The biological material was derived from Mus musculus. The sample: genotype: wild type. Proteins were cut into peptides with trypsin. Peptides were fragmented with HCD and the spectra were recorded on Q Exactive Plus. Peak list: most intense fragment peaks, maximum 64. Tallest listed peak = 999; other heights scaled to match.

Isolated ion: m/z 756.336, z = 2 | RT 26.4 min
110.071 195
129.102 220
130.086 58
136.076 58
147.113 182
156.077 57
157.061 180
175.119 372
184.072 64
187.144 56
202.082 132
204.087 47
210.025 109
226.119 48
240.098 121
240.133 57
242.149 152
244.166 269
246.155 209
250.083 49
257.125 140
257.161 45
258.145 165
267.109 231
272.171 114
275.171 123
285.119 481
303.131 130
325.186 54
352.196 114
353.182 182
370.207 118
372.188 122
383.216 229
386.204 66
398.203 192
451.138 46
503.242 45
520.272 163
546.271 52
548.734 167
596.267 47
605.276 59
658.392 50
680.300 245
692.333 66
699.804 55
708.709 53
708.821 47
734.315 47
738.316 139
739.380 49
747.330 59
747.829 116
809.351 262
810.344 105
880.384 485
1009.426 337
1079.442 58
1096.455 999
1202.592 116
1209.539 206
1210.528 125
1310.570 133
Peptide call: [Carbamidomethyl]-GSTISEAEC[Carbamidomethyl]HHAR [75%]
Neutral mass: 1510.657 Da
Interpreted peaks:
110.071 195 (immonium H)
129.102 220 (none)
130.086 58 (none)
136.076 58 (none)
147.113 182 (none)
156.077 57 (none)
157.061 180 (none)
175.119 372 (y1)
184.072 64 (b2-H2O)
187.144 56 (none)
202.082 132 (b2)
204.087 47 (none)
210.025 109 (none)
226.119 48 (none)
240.098 121 (none)
240.133 57 (none)
242.149 152 (none)
244.166 269 (none)
246.155 209 (y2)
250.083 49 (none)
257.125 140 (none)
257.161 45 (none)
258.145 165 (none)
267.109 231 (none)
272.171 114 (none)
275.171 123 (none)
285.119 481 (b3-H2O)
303.131 130 (b3)
325.186 54 (none)
352.196 114 (none)
353.182 182 (none)
370.207 118 (none)
372.188 122 (none)
383.216 229 (y3)
386.204 66 (none)
398.203 192 (b4-H2O)
451.138 46 (none)
503.242 45 (b5)
520.272 163 (y4)
546.271 52 (none)
548.734 167 (y9++)
596.267 47 (y10-H2O++)
605.276 59 (y10++)
658.392 50 (none)
680.300 245 (y5)
692.333 66 (none)
699.804 55 (none)
708.709 53 (none)
708.821 47 (none)
734.315 47 (none)
738.316 139 (none)
739.380 49 (none)
747.330 59 (precursor-H2O++)
747.829 116 (precursor-NH3++)
809.351 262 (y6)
810.344 105 (none)
880.384 485 (y7)
1009.426 337 (y8)
1079.442 58 (y9-NH3)
1096.455 999 (y9)
1202.592 116 (none)
1209.539 206 (y10)
1210.528 125 (none)
1310.570 133 (y11)